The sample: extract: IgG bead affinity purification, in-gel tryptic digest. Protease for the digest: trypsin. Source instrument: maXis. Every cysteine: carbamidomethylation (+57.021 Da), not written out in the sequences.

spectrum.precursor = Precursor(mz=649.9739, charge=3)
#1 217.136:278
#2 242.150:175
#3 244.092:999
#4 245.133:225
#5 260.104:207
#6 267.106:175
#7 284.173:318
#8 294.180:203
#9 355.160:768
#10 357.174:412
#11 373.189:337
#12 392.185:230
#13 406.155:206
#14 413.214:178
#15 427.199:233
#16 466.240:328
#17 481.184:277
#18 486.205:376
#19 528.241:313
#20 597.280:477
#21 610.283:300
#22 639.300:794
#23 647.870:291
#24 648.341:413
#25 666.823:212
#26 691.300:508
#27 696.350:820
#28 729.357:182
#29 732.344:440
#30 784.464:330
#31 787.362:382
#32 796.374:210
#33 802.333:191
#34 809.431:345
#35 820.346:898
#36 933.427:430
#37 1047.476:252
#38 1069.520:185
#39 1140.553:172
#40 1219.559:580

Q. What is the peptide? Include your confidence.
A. DGALQMLATNIEYDEHK (99%)

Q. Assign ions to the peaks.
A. 217.136 -> internal ML-CO, 242.150 -> internal LQ, 244.092 -> b3, 245.133 -> internal ML, 260.104 -> internal QM, 267.106 -> internal EH, 284.173 -> y2, 357.174 -> b4, 373.189 -> internal LQM, 413.214 -> y3, 528.241 -> y4, 610.283 -> y10++, 666.823 -> y11++, 691.300 -> y5, 729.357 -> b7, 732.344 -> y12++, 787.362 -> y13-H2O++, 796.374 -> y13++, 802.333 -> y6-H2O, 820.346 -> y6, 933.427 -> y7, 1047.476 -> y8, 1219.559 -> y10

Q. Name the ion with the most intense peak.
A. That peak, m/z 244.092, is b3: the first 3 residues (DGA), charge 1+.

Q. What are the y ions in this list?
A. y2, y3, y4, y5, y6, y7, y8, y10, y11, y12 and y13.